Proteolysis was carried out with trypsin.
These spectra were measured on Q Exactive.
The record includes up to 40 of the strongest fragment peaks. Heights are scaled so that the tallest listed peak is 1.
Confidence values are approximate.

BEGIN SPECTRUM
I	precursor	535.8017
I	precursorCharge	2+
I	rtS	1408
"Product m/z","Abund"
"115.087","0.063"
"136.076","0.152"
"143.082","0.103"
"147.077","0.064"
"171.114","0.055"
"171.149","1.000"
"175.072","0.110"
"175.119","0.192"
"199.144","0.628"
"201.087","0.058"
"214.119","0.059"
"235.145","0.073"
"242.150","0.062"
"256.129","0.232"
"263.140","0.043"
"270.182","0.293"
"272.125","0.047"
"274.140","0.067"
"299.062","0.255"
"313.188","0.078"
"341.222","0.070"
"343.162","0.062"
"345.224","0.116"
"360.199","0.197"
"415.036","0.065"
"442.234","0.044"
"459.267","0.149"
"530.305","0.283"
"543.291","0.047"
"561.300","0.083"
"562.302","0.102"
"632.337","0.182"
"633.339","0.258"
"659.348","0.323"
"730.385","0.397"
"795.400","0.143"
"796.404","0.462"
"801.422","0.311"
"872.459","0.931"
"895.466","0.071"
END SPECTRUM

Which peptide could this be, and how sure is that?
VVAAAEAVGGAR [very strong]

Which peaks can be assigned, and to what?
171.15: a2, 872.46: y10, 199.14: b2, 730.39: y8, 659.35: y7, 801.42: y9, 270.18: b3, 530.31: y6, 360.20: y4, 175.12: y1, 459.27: y5, 143.08: int. AA, 313.19: int. VAAA, 341.22: b4, 115.09: int. AA-CO, 242.15: int. VAA, 343.16: int. AAAE, 214.12: int. AAA, 201.09: int. AE, 171.11: int. VA, 272.13: int. AAE
Probably mixed in: SSVYATDVAR [z=2] - 175.07: b2, 274.14: b3, 345.22: y3, 561.30: y5, 632.34: y6, 795.40: y7